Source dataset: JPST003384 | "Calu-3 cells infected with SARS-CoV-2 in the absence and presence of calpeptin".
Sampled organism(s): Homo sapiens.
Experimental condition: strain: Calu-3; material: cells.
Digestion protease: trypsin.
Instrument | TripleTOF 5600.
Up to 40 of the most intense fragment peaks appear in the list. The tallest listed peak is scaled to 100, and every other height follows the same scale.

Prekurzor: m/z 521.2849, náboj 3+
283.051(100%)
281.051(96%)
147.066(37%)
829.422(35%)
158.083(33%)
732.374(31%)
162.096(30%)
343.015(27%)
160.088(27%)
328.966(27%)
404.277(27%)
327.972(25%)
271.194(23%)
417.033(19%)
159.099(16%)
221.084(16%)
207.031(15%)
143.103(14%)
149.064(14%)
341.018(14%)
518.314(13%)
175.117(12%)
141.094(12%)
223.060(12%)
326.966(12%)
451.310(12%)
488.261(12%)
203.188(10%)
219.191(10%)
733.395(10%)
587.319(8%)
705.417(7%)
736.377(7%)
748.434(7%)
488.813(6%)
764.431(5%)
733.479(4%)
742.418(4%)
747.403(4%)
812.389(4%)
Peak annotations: y1 +R = 175.117, y4 +QGQ = 488.261, y6 +PF = 732.374, y7 +P = 829.422, b1 +[+304.2054]-V = 404.277, b3 +GG = 518.314, y7-NH3 = 812.389
Peptide: [+304.2054]-VGGSQPPFQGQR
Assignment confidence: 0.99
Modifications: an iTRAQ 8-plex tag on the N-terminus
Precursor mass error: +0.8 ppm
Bonds covered: 6 of 11
Protein's organism: Homo sapiens
Observed mass: 1560.833 Da
Stretches of unproven order: S4-Q5, P7-F8, Q9-Q11